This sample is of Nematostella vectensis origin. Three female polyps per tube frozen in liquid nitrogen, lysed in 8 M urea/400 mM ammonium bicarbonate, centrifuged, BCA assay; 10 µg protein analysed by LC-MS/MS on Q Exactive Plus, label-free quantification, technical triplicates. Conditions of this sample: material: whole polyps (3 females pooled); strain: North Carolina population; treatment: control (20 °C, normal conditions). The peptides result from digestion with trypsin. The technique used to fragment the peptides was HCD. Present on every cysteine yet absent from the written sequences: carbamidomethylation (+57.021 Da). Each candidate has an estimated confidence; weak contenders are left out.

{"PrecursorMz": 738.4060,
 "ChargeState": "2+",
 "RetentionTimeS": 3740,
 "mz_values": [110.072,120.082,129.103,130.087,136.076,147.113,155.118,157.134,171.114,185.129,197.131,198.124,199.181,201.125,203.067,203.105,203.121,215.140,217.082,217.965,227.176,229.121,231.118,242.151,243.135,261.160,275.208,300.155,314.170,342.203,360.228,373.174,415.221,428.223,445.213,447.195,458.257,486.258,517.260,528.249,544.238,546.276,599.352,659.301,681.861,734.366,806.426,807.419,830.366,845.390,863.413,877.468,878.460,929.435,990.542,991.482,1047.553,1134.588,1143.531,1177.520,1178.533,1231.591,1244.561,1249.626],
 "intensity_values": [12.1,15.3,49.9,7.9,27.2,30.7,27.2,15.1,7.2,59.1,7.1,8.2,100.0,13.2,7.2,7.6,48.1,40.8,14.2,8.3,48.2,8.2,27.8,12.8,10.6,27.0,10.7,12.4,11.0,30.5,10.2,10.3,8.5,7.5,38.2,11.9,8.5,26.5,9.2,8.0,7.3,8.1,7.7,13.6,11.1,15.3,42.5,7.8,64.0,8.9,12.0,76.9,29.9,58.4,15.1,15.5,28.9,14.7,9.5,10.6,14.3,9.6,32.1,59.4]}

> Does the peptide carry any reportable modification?
No, there is none to report.

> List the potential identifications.
LLDSGLASTDDIKK, 0.99

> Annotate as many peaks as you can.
{"147.113": "y1", "275.208": "y2", "806.426": "y7", "877.468": "y8", "990.542": "y9", "1249.626": "y12", "681.861": "y13^2", "227.176": "b2", "342.203": "b3", "486.258": "b5", "129.103": "y1-H2O", "130.087": "y1-NH3", "199.181": "a2", "242.151": "internal GLA", "373.174": "internal LDSG"}

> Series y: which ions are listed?
y1, y2, y7, y8, y9, y12 and y13.

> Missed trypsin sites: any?
Cleavage did not occur after K13; the total is 1.

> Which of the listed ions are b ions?
b2, b3 and b5.

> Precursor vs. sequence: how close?
A theoretical m/z of 738.4012 puts the error at +6.5 ppm.